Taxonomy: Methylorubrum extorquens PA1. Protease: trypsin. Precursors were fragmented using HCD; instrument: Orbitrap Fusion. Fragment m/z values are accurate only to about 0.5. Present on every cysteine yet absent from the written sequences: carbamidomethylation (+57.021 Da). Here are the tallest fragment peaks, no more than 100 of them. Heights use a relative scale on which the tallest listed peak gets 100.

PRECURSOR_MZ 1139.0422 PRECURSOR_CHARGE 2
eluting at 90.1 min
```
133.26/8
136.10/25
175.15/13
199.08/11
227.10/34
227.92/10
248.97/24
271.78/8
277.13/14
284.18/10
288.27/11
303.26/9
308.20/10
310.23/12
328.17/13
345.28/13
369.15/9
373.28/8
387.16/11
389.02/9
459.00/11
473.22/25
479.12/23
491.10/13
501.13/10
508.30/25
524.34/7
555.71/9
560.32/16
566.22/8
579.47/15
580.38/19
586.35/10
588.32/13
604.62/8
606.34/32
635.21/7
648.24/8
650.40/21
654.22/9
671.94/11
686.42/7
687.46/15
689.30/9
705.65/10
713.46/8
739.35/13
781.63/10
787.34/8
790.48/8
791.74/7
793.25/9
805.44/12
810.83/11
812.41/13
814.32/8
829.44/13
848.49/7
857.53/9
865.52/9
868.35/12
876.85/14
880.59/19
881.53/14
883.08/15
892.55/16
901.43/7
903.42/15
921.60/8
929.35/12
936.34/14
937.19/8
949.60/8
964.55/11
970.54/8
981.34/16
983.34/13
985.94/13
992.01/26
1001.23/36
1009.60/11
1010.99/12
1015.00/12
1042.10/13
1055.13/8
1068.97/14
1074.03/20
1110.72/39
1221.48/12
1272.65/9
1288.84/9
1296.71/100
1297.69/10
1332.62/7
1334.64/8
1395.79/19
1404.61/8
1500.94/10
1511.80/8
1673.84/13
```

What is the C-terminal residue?
Arginine [R].

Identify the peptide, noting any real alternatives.
#1 LYPETYDVWTETEAAYGIR (prob. 99%)

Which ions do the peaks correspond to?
{"immonium Y": 136.10, "y1": 175.15, "b2": 277.13, "y2": 288.27, "y3": 345.28, "y4": 508.30, "y5": 579.47, "b5-H2O": 586.35, "b5": 604.62, "y6": 650.40, "a6": 739.35, "y8": 880.59, "b8": 981.34, "y17 2+": 1001.23, "y9": 1009.60, "y10": 1110.72, "y11": 1296.71, "y11 M+1": 1297.69, "y12": 1395.79, "y14": 1673.84}

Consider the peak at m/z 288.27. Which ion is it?
What appears at m/z 288.27 is y2, namely the last 2 residues (IR), charge 1+.

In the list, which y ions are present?
y1, y2, y3, y4, y5, y6, y8, y9, y10, y11, y12, y14 and y17.

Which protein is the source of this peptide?
Adenosine 5'-phosphosulfate reductase (cysH, A0A1S1P297), residues 70 to 88.